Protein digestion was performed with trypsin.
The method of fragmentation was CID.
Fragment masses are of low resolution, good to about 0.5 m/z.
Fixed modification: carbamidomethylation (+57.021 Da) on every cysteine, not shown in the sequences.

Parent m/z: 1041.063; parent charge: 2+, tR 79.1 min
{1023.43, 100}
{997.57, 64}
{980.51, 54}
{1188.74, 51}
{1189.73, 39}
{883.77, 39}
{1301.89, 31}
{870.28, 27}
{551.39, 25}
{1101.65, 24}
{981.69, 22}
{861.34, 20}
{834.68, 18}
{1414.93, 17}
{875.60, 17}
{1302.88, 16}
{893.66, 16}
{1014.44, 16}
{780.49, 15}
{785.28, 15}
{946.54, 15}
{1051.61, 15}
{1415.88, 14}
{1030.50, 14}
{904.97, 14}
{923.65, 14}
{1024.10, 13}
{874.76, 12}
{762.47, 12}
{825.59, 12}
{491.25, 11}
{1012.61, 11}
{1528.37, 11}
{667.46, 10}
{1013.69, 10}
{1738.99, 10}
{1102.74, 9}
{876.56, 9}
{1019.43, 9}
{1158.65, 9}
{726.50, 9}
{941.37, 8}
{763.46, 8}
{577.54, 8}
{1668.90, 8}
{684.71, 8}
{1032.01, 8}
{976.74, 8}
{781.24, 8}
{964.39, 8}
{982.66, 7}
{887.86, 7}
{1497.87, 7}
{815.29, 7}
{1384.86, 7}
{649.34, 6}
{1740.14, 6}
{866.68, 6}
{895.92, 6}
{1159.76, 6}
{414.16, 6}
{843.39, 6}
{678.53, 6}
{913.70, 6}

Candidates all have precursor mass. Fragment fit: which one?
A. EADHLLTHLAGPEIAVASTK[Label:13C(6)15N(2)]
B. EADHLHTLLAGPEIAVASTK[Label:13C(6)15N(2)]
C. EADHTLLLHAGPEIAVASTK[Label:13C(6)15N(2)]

C fits best. The matched b and y ions number 23 for A, 21 for B and 28 for C.

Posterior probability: 0.99
Matched peaks: 414.16: y4, 491.25: y10 2+, 551.39: b10 2+, 649.34: b6-H2O, 667.46: b6, 762.47: b7-H2O, 780.49: b7, 785.28: b15 2+, 815.29: y16 2+, 834.68: b16 2+, 870.28: b17 2+, 874.76: y17-H2O 2+, 875.60: b8-H2O, 876.56: b8-H2O isotope, 883.77: y17 2+, 893.66: b8, 913.70: b18 2+, 923.65: y9, 941.37: y18 2+, 976.74: y19 2+, 980.51: y10, 981.69: y10 isotope, 1012.61: b9-H2O, 1030.50: b9, 1032.01: precursor-H2O 2+, 1051.61: y11, 1101.65: b10, 1102.74: b10 isotope, 1158.65: b11, 1159.76: b11 isotope, 1188.74: y12, 1189.73: y12 isotope, 1301.89: y13, 1302.88: y13 isotope, 1384.86: b13, 1414.93: y14, 1415.88: y14 isotope, 1497.87: b14, 1738.99: b17, 1740.14: b17 isotope